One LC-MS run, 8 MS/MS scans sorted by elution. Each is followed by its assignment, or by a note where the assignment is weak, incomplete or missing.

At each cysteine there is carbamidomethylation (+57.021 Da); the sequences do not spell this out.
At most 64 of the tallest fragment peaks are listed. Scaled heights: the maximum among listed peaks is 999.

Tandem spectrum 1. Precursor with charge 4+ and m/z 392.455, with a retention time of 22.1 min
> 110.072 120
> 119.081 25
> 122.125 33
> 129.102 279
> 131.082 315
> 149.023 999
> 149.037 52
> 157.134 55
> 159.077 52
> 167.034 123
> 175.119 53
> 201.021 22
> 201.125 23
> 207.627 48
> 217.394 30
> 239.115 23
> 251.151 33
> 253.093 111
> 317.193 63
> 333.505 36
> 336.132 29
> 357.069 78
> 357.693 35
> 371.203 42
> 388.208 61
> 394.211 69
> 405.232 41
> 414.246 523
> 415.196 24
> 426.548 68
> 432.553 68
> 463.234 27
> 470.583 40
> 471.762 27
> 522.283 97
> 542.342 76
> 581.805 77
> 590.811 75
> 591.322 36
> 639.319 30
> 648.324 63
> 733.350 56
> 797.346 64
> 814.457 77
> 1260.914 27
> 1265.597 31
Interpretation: SAIDHTQNGTKPAAR
P(correct): 99%
Backbone bonds with an ion: 10 of 14
Protein's organism: Segatella baroniae
What each peak is:
- 110.072: Imm-H
- 131.082: a2
- 159.077: b2
- 175.119: y1
- 207.627: y4 2+
- 239.115: internal HT
- 253.093: internal DH
- 317.193: y3
- 394.211: y11 3+
- 414.246: y4
- 432.553: y12 3+
- 471.762: y9 2+
- 522.283: y10 2+
- 542.342: y5
- 581.805: y11-H2O 2+
- 590.811: y11 2+
- 639.319: y12-H2O 2+
- 648.324: y12 2+
- 814.457: y8

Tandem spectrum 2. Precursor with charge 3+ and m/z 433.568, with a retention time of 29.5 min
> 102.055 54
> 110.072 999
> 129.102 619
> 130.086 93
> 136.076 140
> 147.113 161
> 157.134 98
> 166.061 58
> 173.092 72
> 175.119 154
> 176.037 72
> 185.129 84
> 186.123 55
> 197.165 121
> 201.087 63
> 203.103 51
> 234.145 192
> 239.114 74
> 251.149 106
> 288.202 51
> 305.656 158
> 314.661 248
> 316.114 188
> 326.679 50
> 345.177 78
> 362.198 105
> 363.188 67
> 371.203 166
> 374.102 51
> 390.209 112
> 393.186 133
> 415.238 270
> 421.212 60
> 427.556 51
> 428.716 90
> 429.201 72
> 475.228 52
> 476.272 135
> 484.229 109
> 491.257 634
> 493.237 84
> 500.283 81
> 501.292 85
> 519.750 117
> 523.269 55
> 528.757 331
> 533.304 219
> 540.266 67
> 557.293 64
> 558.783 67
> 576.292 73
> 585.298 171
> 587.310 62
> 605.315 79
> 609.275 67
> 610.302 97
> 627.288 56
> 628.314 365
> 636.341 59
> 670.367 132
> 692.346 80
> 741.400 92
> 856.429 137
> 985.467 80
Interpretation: KLAEDLHTNTR via the M+1 peak
P(correct): 99%
Backbone bonds with an ion: 9 of 10
Protein's organism: Segatella baroniae
What each peak is:
- 102.055: Imm-E
- 110.072: Imm-H
- 157.134: internal LA-CO
- 173.092: internal AE-CO
- 175.119: y1
- 185.129: internal LA
- 201.087: internal AE
- 239.114: internal HT
- 251.149: internal LH
- 305.656: y5-H2O 2+
- 314.661: y5 2+
- 316.114: internal AED
- 362.198: y6-H2O 2+
- 371.203: y6 2+
- 390.209: y3
- 427.556: precursor-NH3 3+
- 428.716: y7 2+
- 429.201: internal LAED
- 484.229: y8-H2O 2+
- 491.257: y4
- 493.237: y8 2+
- 519.750: y9-H2O 2+
- 528.757: y9 2+
- 540.266: b5-NH3
- 557.293: b5
- 576.292: y10-H2O 2+
- 585.298: y10 2+
- 610.302: y5-H2O
- 628.314: y5
- 741.400: y6
- 856.429: y7
- 985.467: y8

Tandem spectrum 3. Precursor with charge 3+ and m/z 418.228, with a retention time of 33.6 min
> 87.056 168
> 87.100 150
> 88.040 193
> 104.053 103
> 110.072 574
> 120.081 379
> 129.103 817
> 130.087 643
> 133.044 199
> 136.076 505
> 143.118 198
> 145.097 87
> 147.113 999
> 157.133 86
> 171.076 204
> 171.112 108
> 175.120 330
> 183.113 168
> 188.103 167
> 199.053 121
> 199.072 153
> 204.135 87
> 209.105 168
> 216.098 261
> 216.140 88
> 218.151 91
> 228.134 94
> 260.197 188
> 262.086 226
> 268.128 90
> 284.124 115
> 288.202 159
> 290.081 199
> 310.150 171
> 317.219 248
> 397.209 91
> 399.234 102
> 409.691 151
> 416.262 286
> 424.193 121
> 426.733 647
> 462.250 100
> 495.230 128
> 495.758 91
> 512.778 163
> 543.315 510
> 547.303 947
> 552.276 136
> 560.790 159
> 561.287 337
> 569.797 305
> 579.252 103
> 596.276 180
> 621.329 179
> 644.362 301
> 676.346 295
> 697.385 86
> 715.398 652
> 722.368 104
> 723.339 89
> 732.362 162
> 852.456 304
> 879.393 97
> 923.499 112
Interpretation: INTAHATPEGIK via the M+1 peak
P(correct): 99%
Backbone bonds with an ion: 10 of 11
Protein's organism: Segatella baroniae
What each peak is:
- 87.056: Imm-N
- 110.072: Imm-H
- 129.103: y1-H2O
- 130.087: y1-NH3
- 143.118: internal GI-CO
- 147.113: y1
- 171.112: internal GI
- 188.103: internal NT-CO
- 209.105: internal AH
- 216.098: internal NT
- 228.134: b2
- 260.197: y2
- 284.124: internal PEG
- 310.150: internal TAH
- 317.219: y3
- 397.209: internal PEGI
- 424.193: internal NTAH
- 426.733: y8 2+
- 462.250: y9 2+
- 512.778: y10 2+
- 543.315: y5
- 560.790: y11-H2O 2+
- 561.287: y11-NH3 2+
- 569.797: y11 2+
- 644.362: y6
- 697.385: y7-H2O
- 715.398: y7
- 852.456: y8
- 923.499: y9

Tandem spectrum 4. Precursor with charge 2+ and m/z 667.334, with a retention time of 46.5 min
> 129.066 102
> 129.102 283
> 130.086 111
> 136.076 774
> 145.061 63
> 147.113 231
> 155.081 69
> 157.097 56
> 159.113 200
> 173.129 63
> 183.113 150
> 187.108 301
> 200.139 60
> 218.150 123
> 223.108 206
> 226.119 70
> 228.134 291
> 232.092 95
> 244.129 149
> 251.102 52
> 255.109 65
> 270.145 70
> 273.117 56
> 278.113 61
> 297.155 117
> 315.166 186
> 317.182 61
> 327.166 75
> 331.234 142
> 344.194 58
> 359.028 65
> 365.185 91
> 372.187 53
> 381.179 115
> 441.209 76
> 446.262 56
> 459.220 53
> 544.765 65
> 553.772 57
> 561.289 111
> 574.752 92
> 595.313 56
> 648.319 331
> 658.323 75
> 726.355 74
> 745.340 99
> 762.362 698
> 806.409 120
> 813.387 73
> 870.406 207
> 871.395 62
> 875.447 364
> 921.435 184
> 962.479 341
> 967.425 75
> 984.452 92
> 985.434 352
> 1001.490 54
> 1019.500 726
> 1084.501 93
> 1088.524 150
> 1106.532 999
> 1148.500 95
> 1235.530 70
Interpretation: AGVSGSLNSS[+27.9949]DLAK
P(correct): 85%
Not ruled out: AGVSGSLNS[+27.9949]SDLAK - 5%
Backbone bonds with an ion: 12 of 13
Protein's organism: Segatella baroniae
What each peak is for the leading candidate:
- 129.066: b2
- 129.102: y1-H2O
- 130.086: y1-NH3
- 145.061: internal SG
- 147.113: y1
- 157.097: internal GV
- 159.113: internal VS-CO
- 187.108: internal VS
- 200.139: a3
- 218.150: y2
- 226.119: internal GVS-H2O
- 228.134: b3
- 232.092: internal SGS
- 244.129: internal GVS
- 297.155: b4-H2O
- 315.166: b4
- 331.234: y3
- 344.194: a5
- 372.187: b5
- 441.209: b6-H2O
- 446.262: y4
- 459.220: b6
- 544.765: y11-H2O 2+
- 553.772: y11 2+
- 561.289: y5
- 648.319: y6
- 658.323: precursor-H2O 2+
- 745.340: y7-NH3
- 762.362: y7
- 875.447: y8
- 962.479: y9
- 1001.490: y10-H2O
- 1019.500: y10
- 1088.524: y11-H2O
- 1106.532: y11

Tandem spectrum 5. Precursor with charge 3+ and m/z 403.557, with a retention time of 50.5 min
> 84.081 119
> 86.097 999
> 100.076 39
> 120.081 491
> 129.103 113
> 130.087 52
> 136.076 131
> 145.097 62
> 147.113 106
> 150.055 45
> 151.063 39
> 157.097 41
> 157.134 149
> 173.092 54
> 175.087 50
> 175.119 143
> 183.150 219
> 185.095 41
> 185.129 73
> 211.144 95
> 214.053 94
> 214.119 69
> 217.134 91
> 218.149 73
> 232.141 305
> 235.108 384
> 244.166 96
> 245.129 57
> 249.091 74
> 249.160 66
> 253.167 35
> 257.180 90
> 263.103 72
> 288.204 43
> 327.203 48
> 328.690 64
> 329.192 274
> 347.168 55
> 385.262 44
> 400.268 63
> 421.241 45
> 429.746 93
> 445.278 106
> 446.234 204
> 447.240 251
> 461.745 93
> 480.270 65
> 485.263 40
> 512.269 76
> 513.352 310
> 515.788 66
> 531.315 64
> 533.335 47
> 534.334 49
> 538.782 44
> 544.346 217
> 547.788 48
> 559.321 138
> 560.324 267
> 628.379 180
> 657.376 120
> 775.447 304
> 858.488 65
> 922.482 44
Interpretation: IATM[+15.9949]FDLRPK via the M+1 peak
P(correct): 99%
Backbone bonds with an ion: 9 of 9
Protein's organism: Segatella baroniae
What each peak is:
- 84.081: Imm-K-NH3
- 86.097: Imm-L/I
- 120.081: Imm-F
- 129.103: y1-H2O
- 130.087: y1-NH3
- 147.113: y1
- 157.134: a2
- 185.129: b2
- 244.166: y2
- 257.180: y4 2+
- 400.268: y3
- 429.746: y7-CH4SO 2+
- 461.745: y7 2+
- 480.270: y8-CH4SO 2+
- 512.269: y8 2+
- 513.352: y4
- 515.788: y9-CH4SO 2+
- 538.782: y9-H2O 2+
- 547.788: y9 2+
- 628.379: y5
- 775.447: y6
- 858.488: y7-CH4SO
- 922.482: y7

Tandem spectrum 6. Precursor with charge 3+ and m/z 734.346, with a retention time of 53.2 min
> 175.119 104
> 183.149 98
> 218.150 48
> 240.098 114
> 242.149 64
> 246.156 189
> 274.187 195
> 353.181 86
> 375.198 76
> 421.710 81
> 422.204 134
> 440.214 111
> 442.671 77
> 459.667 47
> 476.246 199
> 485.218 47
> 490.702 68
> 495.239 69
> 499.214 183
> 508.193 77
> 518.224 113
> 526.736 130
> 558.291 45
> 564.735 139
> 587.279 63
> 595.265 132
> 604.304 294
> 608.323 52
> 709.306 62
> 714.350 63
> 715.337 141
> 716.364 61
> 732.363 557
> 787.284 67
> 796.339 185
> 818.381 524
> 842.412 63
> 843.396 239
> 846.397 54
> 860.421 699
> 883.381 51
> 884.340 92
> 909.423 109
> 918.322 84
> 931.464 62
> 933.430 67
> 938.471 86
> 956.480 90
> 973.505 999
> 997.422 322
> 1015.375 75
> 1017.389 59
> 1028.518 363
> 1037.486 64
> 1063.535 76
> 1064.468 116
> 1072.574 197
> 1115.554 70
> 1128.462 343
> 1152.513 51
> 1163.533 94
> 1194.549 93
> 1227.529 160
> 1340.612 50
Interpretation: LPHM[+15.9949]ICDNMVLQQQTEAR via the M+1 peak
P(correct): 90%
Backbone bonds with an ion: 13 of 17
Protein's organism: Segatella baroniae
What each peak is:
- 175.119: y1
- 183.149: a2
- 242.149: internal LQ
- 246.156: y2
- 375.198: y3
- 421.710: y7-H2O 2+
- 422.204: y7-NH3 2+
- 476.246: y4
- 490.702: b8-NH3 2+
- 495.239: b4
- 499.214: b8 2+
- 564.735: b9 2+
- 587.279: y5-NH3
- 604.304: y5
- 608.323: b5
- 714.350: y6-H2O
- 715.337: y6-NH3
- 732.363: y6
- 842.412: y7-H2O
- 843.396: y7-NH3
- 860.421: y7
- 883.381: b7
- 933.430: b8-CH4SO
- 956.480: y8-NH3
- 973.505: y8
- 997.422: b8
- 1064.468: b9-CH4SO
- 1072.574: y9
- 1128.462: b9
- 1163.533: b10-CH4SO
- 1227.529: b10
- 1340.612: b11

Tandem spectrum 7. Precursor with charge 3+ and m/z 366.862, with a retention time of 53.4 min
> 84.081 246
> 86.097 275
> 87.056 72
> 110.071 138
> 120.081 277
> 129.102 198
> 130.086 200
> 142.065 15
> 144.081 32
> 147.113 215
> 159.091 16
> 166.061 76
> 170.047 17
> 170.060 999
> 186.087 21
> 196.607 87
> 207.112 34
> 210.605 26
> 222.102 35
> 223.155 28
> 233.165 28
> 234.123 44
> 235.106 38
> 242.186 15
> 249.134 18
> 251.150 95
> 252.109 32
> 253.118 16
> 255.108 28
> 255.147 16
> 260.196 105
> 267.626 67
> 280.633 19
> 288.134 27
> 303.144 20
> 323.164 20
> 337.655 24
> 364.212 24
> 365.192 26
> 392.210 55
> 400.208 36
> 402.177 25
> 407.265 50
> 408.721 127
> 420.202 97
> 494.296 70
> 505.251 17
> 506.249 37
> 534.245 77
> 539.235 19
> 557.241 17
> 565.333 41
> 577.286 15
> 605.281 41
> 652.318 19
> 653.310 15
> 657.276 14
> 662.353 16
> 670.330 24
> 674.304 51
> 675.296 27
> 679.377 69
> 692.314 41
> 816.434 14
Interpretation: no confident match

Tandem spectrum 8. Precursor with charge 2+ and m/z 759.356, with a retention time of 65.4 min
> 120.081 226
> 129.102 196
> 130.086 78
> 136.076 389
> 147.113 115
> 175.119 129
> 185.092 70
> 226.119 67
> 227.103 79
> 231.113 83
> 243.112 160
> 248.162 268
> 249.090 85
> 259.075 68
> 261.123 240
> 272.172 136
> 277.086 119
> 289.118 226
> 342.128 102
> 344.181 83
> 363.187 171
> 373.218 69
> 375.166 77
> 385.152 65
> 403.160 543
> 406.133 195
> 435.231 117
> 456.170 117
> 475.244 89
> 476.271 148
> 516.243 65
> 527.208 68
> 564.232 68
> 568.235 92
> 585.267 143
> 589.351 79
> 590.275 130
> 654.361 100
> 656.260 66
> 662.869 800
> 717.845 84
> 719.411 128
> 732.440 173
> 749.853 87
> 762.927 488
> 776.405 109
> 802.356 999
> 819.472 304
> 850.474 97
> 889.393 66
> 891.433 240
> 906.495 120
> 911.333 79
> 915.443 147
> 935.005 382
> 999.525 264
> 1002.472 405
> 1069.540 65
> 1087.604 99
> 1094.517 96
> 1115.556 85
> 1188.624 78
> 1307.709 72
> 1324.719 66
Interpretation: QFM[+15.9949]DENFLLDTK via the M+1 peak
P(correct): 90%
Backbone bonds with an ion: 7 of 11
Protein's organism: Segatella baroniae
What each peak is:
- 120.081: Imm-F
- 129.102: y1-H2O
- 130.086: y1-NH3
- 147.113: y1
- 248.162: y2
- 363.187: y3
- 476.271: y4
- 589.351: y5
- 719.411: y6-NH3
- 749.853: precursor-H2O 2+
- 850.474: y7
- 911.333: b7-NH3
- 1094.517: y9

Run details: Material from Segatella baroniae B14 was analysed. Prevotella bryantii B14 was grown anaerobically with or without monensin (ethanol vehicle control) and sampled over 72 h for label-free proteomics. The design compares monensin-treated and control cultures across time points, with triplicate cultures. Experimental condition: strain: B14; material: cells; medium: M2-B. Proteins were digested with trypsin. Spectra were acquired by HCD fragmentation; the instrument was Q Exactive HF.